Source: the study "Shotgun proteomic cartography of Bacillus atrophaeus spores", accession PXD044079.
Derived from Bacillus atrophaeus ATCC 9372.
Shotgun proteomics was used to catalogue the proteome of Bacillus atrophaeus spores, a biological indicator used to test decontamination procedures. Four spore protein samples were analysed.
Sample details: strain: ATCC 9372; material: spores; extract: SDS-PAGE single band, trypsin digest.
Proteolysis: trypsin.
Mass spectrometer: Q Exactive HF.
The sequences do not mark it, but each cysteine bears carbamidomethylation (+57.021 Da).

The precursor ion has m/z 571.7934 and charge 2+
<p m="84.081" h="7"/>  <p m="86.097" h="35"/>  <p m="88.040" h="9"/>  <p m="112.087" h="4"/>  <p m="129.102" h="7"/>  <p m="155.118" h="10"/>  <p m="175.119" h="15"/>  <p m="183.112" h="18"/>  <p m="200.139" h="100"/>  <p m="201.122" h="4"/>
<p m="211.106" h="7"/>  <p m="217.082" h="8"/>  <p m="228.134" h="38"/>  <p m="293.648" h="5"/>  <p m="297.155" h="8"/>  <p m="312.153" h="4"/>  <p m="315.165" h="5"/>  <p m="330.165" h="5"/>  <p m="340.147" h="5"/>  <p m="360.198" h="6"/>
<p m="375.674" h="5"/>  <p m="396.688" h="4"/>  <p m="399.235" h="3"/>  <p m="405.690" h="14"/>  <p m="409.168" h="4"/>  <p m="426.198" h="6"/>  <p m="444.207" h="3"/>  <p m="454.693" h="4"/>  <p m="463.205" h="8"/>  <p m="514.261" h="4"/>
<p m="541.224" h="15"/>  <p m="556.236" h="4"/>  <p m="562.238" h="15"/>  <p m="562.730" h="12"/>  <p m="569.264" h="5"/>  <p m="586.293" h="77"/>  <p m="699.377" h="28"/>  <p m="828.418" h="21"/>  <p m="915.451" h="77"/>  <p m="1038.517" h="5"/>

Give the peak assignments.
imm L/I 86.097 | imm R-NH3 112.087 | y1 175.119 | int. LS-H2O 183.112 | a2 200.139 | int. LS 201.122 | b2-NH3 211.106 | int. SE 217.082 | b2 228.134 | y5(2+) 293.648 | b3-H2O 297.155 | int. LSE-H2O 312.153 | b3 315.165 | int. LSE 330.165 | y3 360.198 | b4-H2O 426.198 | b4 444.207 | y5-NH3 569.264 | y5 586.293 | y6 699.377 | y7 828.418 | y8 915.451

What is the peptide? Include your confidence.
NLSELPENAR, 0.99

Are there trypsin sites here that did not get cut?
No missed cleavages.

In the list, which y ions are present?
y1, y3, y5, y6, y7 and y8.

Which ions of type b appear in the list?
b2, b3 and b4.